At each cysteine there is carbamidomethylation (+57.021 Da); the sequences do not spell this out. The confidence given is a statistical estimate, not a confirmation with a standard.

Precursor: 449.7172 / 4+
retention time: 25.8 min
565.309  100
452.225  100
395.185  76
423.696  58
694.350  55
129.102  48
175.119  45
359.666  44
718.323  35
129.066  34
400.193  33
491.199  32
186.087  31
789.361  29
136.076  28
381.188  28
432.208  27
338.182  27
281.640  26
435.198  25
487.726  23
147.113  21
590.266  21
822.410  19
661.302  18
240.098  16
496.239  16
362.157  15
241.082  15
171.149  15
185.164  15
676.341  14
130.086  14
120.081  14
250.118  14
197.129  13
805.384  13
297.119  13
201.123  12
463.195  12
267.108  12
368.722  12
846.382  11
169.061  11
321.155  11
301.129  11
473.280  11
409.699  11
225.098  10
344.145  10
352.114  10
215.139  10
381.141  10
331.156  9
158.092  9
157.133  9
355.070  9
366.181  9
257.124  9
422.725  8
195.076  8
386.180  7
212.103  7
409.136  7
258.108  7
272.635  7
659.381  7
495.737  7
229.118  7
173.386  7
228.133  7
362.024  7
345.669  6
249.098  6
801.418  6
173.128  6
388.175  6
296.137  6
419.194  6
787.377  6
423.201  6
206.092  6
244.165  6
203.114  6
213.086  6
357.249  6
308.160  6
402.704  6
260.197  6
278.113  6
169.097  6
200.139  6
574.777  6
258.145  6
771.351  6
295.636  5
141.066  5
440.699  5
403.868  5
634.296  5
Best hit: SHHEVAGAGQQEINYR (secure, 99%)
Modified residues: none; Molecular formula: C75H114N26O26; Matched intensity: 63%; Bond coverage: 14 of 15; Observed mass: 1794.840 Da; Residues whose order the peaks leave open: S1-H2
Ion assignments:
* 175.119 = y1
* 338.182 = y2
* 452.225 = y3
* 565.309 = y4
* 694.350 = y5
* 822.410 = y6
* 225.098 = b2
* 362.157 = b3
* 491.199 = b4
* 590.266 = b5
* 295.636 = b5++
* 661.302 = b6
* 331.156 = b6++
* 718.323 = b7
* 359.666 = b7++
* 789.361 = b8
* 395.185 = b8++
* 846.382 = b9
* 423.696 = b9++
* 487.726 = b10++
* 158.092 = y1-NH3
* 321.155 = y2-NH3
* 435.198 = y3-NH3
* 676.341 = y5-H2O
* 805.384 = y6-NH3
* 402.704 = y6-H2O++
* 495.737 = y8-NH3++
* 344.145 = b3-H2O
* 771.351 = b8-H2O
* 386.180 = b8-H2O++
* 129.066 = internal AG
* 186.087 = internal GQ
* 200.139 = internal IN-CO
* 201.123 = internal EV-CO
* 228.133 = internal IN
* 229.118 = internal EV
* 240.098 = internal QE-H2O
* 249.098 = internal HE-H2O
* 250.118 = internal NY-CO
* 257.124 = internal QQ
* 258.108 = internal QE
* 267.108 = internal HE
* 278.113 = internal NY
* 136.076 = imm(Y)

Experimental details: Conditions of this sample: organism: human gut microbiota; material: fecal microbes (stool). For digestion, trypsin was used. Tandem mass spectra were obtained on Orbitrap Fusion by means of HCD fragmentation.